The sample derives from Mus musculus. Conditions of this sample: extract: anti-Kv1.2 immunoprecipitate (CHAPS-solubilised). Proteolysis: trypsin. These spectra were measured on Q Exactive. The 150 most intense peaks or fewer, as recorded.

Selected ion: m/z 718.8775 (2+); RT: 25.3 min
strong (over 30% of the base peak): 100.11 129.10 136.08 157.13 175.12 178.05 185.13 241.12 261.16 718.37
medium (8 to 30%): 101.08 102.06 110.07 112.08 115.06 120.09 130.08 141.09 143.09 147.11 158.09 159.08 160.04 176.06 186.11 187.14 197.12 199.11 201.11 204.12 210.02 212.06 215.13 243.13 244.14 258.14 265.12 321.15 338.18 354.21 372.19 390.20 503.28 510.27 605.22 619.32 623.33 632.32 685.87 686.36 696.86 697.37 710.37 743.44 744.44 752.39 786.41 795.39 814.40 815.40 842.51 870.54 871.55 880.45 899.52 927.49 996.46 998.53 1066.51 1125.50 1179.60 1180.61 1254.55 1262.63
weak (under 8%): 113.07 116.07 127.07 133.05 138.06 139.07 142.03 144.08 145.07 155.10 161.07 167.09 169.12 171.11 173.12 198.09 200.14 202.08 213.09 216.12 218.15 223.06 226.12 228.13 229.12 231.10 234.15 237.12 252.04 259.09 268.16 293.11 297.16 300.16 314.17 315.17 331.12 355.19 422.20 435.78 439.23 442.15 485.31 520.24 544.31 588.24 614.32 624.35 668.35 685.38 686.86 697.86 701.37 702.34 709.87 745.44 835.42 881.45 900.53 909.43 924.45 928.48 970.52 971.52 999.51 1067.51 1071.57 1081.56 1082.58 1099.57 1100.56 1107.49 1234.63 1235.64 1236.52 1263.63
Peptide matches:
1) TRLE[+57.0215]QEIATYR - 90%
Chemical formula: C61H101N19O21; Theoretical neutral mass: 1435.7419 Da; Precursor error: -1.0 ppm; Share of listed intensity explained: 24%; Backbone bonds with an ion: 10 of 10; Observed mass: 1435.740 Da; Residues the ladder does not order: none
Peak identities: y1 (175.12), imm(Y) (136.08), b6 (814.40), y9 (1179.60), y2-NH3 (321.15), b8 (998.53), imm(E) (102.06), y4 (510.27), y7 (880.45), y1-NH3 (158.09), y6 (752.39), y8 (1066.51), y2 (338.18), b7 (927.49), y9 isotope (1180.61), precursor-NH3^2+ (710.37), b3-NH3 (354.21), a6 (786.41), b10 (1262.63), b6 isotope (815.40), b9 (1099.57), y3-NH3 (422.20), precursor-H2O^2+ (709.87), y3 (439.23), y7 isotope (881.45), b7 isotope (928.48), y8 isotope (1067.51), EIA internal (314.17), b9 isotope (1100.56), b9-H2O (1081.56), y10^2+ (668.35), b10 isotope (1263.63), a9 (1071.57), a8 (970.52)